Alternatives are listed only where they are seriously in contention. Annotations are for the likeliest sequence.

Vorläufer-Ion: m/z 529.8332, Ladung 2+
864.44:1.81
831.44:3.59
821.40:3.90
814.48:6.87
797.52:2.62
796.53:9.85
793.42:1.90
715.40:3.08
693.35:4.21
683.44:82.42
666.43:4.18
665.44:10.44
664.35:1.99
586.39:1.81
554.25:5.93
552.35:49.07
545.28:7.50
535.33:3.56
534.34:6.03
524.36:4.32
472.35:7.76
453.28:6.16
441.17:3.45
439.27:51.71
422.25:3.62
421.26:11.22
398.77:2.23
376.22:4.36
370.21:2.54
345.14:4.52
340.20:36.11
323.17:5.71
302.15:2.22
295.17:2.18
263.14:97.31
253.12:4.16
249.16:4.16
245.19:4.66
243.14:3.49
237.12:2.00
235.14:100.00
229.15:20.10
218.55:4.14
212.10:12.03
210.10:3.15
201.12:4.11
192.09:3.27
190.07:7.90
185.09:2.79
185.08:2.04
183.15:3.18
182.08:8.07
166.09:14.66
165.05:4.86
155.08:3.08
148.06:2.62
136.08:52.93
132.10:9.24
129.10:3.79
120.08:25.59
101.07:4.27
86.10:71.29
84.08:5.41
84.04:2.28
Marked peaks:
132.10,y1
245.19,y2
472.35,y4
586.39,y5
683.44,y6
796.53,y7
398.77,y7^2
263.14,b2
376.22,b3
715.40,b6
814.48,b7
666.43,y6-17
235.14,a2
212.10,int(PN)
243.14,int(NK)
340.20,int(PNK)
439.27,int(PNKV)
453.28,int(IPNK)
552.35,int(PNKVL)
84.08,imm(K-17)
86.10,imm(L/I)
136.08,imm(Y)
Suggested sequence: VYIPNKVLI
Reliability: firm
Also possible: none found
Mods: none
Calculated mass: 1057.6536 Da
Error: -1.6 ppm
Matched intensity: 74%
Cleavages seen: 7 of 8
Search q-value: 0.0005
Protein match: Spermatogenesis-associated protein 20 (SPATA20, Q8TB22)
Stretches of unproven order: V1-Y2

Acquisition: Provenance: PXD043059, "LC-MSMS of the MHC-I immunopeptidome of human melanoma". The sample under study is from Homo sapiens. Recorded for this sample: extract: MHC class I immunoprecipitated peptides. A protease was not used on the sample before the peptides were measured. Instrument | orbitrap.